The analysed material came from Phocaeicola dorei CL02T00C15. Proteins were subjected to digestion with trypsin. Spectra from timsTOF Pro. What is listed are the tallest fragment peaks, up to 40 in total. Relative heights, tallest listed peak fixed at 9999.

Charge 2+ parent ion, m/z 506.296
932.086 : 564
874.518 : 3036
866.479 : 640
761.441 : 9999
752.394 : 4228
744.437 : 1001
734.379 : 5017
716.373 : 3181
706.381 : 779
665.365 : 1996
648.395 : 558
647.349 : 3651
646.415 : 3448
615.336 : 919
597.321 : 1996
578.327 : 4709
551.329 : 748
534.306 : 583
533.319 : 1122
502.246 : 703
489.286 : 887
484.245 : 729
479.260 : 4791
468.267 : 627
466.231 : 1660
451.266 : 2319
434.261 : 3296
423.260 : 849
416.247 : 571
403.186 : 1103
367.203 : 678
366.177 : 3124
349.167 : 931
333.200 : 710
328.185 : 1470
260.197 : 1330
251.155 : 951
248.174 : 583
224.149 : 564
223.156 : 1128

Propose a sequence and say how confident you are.
HIDIVSSIK, near certain, 99%

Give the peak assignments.
a2 223.156 | b2 251.155 | y2 260.197 | internal-DIV 328.185 | b3 366.177 | y4-H2O 416.247 | y4 434.261 | a4 451.266 | b4 479.260 | b5 578.327 | y6 646.415 | b6-H2O 647.349 | b6 665.365 | b7-H2O 734.379 | b7 752.394 | y7 761.441 | y8 874.518

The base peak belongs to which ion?
m/z 761.441, ion y7, the last 7 residues (DIVSSIK), charge 1+.

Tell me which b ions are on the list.
b2, b3, b4, b5, b6 and b7.

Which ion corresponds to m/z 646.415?
The signal at m/z 646.415 corresponds to y6, namely the last 6 residues (IVSSIK), charge 1+.

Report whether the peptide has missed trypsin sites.
Count: 0.